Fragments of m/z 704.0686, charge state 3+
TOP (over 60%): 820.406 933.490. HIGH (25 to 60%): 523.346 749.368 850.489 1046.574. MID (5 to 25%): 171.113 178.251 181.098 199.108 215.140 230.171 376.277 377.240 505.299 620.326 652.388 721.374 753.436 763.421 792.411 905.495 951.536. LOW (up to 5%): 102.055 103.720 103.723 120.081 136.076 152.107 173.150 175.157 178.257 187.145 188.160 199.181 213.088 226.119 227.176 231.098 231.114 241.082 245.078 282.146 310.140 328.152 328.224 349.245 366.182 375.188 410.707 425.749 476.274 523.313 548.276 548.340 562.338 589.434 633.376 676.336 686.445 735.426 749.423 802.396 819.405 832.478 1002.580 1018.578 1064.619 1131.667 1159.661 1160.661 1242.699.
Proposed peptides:
  [+229.1629]-FQDEAILLTPTEFK[+229.1629], probability 0.99
Modified residues: a TMT 6/10/11-plex tag on the N-terminus and a TMT 6/10/11-plex tag on K14; Chemical formula: C93[13C]8H158N18[15N]2O28; Monoisotopic mass: 2109.1764 Da; Share of listed intensity explained: 91%; Backbone bonds with an ion: 13 of 13; Protein's organism: Desulfitobacterium hafniense; Observed mass: 2109.184 Da; Order not fixed by the main ion series: none
Interpreted peaks: 376.277 is y1+, 523.346 is y2+, 652.388 is y3+, 753.436 is y4+, 850.489 is y5+, 425.749 is y5++, 951.536 is y6+, 476.274 is y6++, 1064.619 is y7+, 377.240 is b1+, 505.299 is b2+, 620.326 is b3+, 749.368 is b4+, 820.406 is b5+, 933.490 is b6+, 1046.574 is b7+, 1159.661 is b8+, 735.426 is y4-H2O+, 832.478 is y5-H2O+, 802.396 is b5-H2O+, 1242.699 is b9-H2O+, 349.245 is a1+, 721.374 is a4+, 792.411 is a5+, 905.495 is a6+, 1018.578 is a7+, 1131.667 is a8+, 171.113 is int TP-CO, 181.098 is int TP-H2O, 187.145 is int LT-CO, 199.108 is int TP, 199.181 is int IL-CO, 213.088 is int TE-H2O, 215.140 is int LT, 227.176 is int IL, 231.098 is int TE, 245.078 is int DE, 310.140 is int PTE-H2O, 328.152 is int PTE, 328.224 is int LLT, 102.055 is immonium E, 120.081 is immonium F, 230.171 is whole tag, 1160.661 is b8+ isotope

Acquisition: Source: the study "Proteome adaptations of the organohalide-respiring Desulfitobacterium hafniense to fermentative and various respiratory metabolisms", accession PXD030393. Species of origin: Desulfitobacterium hafniense DCB-2. Sample details: strain: DCB-2; material: cells; extract: OFF-Gel peptide fraction; fraction: 01. Peptides were produced with trypsin as the protease. Instrument = Orbitrap Fusion Lumos; fragmentation = HCD.